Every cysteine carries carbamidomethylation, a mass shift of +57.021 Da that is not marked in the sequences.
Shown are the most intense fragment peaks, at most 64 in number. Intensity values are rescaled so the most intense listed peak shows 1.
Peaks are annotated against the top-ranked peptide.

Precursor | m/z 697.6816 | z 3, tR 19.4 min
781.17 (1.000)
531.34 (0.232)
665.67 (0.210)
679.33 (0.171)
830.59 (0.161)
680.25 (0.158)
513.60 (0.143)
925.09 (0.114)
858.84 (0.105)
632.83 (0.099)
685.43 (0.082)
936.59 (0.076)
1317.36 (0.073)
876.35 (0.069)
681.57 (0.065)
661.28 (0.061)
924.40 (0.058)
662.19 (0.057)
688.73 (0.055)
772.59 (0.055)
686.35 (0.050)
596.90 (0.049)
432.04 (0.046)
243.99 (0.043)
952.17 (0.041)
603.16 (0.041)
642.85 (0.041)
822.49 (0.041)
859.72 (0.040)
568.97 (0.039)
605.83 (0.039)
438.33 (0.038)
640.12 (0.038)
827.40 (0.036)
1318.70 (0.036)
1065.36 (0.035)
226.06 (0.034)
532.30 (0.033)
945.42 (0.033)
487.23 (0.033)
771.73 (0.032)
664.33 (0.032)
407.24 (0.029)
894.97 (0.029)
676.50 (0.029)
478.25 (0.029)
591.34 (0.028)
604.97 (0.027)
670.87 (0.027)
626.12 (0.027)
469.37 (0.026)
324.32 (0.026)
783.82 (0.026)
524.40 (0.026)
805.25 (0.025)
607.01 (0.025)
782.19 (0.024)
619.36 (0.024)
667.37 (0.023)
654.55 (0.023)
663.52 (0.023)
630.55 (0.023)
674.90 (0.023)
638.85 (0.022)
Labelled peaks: y6 (685.43) | y7 (822.49) | y9 (936.59) | y11++ (568.97) | y12++ (632.83) | y16++ (781.17) | y17++ (830.59) | y19++ (952.17) | b5 (531.34) | b9 (827.40) | b10++ (478.25) | b11++ (513.60) | b18++ (858.84) | y6-H2O (667.37) | b5 isotope (532.30)
Call: STDKVPAAGQAEGGHPNVMPK, confident, 99%
Mods: none
Chemical formula: C88H143N27O30S
Calculated monoisotopic mass: 2090.0215 Da
Bonds covered: 10 of 20
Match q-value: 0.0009
Precursor neutral mass: 2090.023 Da
Order taken from the database: S1-T2, D3-K4, P6-G9, P16-V18, M19-K21

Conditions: The sample: organism: Thraustochytrium sp; strain: ATCC 26185; material: cells; treatment: NaCl 0 g/L. Digestion: trypsin. Note that fragmentation was by CID. Fragment tolerance: 0.5 m/z.